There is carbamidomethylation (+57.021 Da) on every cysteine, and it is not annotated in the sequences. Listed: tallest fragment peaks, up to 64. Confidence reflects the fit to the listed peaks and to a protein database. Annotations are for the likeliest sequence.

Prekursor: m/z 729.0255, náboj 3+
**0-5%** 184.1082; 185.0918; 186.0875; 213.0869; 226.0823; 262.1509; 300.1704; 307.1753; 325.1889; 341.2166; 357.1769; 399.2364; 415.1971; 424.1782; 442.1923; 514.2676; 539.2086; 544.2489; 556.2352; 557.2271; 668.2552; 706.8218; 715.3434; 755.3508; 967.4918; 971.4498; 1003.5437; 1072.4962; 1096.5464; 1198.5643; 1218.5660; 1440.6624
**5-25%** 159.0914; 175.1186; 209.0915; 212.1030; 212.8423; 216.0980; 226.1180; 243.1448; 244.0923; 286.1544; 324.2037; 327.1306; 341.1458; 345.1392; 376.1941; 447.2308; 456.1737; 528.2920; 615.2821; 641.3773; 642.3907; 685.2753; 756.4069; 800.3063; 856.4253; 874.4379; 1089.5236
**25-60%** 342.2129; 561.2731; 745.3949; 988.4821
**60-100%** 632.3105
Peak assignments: 175.1186 [y1 +R], 262.1509 [y2 +S], 376.1941 [y3 +N], 447.2308 [y4 +A], 561.2731 [y5 +N], 632.3105 [y6 +A], 745.3949 [y7 +I], 874.4379 [y8 +E], 988.4821 [y9 +N], 1089.5236 [y10 +T], 1218.5660 [y11 +E], 715.3434 [y13++ +PN], 243.1448 [b2 +NK], 342.2129 [b3 +V], 528.2920 [b4 +W], 641.3773 [b5 +L], 756.4069 [b6 +D], 967.4918 [b8 +PN], 1096.5464 [b9 +E], 1440.6624 [b12 +TNE], 544.2489 [y5-NH3], 615.2821 [y6-NH3], 856.4253 [y8-H2O], 971.4498 [y9-NH3], 1072.4962 [y10-NH3], 706.8218 [y13-NH3++], 226.1180 [b2-NH3], 324.2037 [b3-H2O], 325.1889 [b3-NH3], 184.1082 [PN-CO internal], 185.0918 [DP-CO internal], 186.0875 [AN internal], 212.1030 [PN internal], 213.0869 [DP internal], 216.0980 [TN internal], 226.0823 [NE-H2O internal], 244.0923 [NE internal], 286.1544 [VW internal], 300.1704 [WL internal], 327.1306 [DPN internal], 341.1458 [PNE internal], 345.1392 [NET internal], 357.1769 [NEI internal], 399.2364 [VWL internal], 415.1971 [WLD internal], 442.1923 [PNET internal], 456.1737 [DPNE internal], 514.2676 [VWLD internal], 556.2352 [PNETN internal], 685.2753 [PNETNE internal], 159.0914 [imm. W]
Suggested sequence: NKVWLDPNETNEIANANSR [firm, 99%]
Mass error: -0.6 ppm; Backbone bonds with an ion: 16 of 18; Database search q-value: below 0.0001; Organism: Dreissena polymorpha; Measured neutral mass: 2184.055 Da; Residues the ladder does not order: N1-K2, P7-N8

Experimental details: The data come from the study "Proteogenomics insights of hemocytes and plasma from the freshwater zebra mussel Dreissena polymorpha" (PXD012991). This sample is of Dreissena polymorpha origin. Cleavage enzyme: trypsin. What were the spectra measured on? Q Exactive.